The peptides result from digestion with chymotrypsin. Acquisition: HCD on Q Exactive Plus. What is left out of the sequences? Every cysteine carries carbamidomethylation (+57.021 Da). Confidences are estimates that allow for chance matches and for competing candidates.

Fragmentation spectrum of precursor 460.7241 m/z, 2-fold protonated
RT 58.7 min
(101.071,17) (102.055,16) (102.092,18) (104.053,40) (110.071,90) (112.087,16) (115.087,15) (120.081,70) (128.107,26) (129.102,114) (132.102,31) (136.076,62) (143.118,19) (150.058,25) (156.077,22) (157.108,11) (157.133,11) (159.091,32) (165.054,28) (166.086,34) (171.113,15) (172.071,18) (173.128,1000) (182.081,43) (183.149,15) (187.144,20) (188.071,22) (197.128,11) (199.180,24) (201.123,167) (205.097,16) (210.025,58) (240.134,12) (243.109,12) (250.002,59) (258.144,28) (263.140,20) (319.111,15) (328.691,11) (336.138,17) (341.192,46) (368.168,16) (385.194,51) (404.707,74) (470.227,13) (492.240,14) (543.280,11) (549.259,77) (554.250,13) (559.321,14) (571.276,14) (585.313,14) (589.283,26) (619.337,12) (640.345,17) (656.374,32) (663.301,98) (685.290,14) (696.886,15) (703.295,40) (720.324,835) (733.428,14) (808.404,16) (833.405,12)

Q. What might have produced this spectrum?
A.
1. SLGNGRWM [99%]

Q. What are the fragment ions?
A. 104.05 -> immonium M, 112.09 -> immonium R-NH3, 143.12 -> int(LG-CO), 150.06 -> y_1, 159.09 -> immonium W, 171.11 -> int(LG), 172.07 -> int(GN), 173.13 -> a_2, 201.12 -> b_2, 240.13 -> b_3-H2O, 258.14 -> b_3, 336.14 -> y_2, 385.19 -> int(GNGR), 492.24 -> y_3, 549.26 -> y_4, 585.31 -> b_6, 663.30 -> y_5, 703.30 -> y_6-NH3, 720.32 -> y_6, 833.41 -> y_7

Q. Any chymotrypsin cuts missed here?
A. Yes, 2: after L2 and W7.

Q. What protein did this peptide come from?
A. 2',3'-cyclic-nucleotide 3'-phosphodiesterase (CNP, P09543), residues 374 to 381.

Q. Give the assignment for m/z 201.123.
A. The peak at m/z 201.123 belongs to b_2, i.e. the first 2 residues (SL), charge 1+.

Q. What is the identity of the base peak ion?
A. The m/z 173.128 peak is a_2, meaning the first 2 residues (SL), charge 1+, minus CO.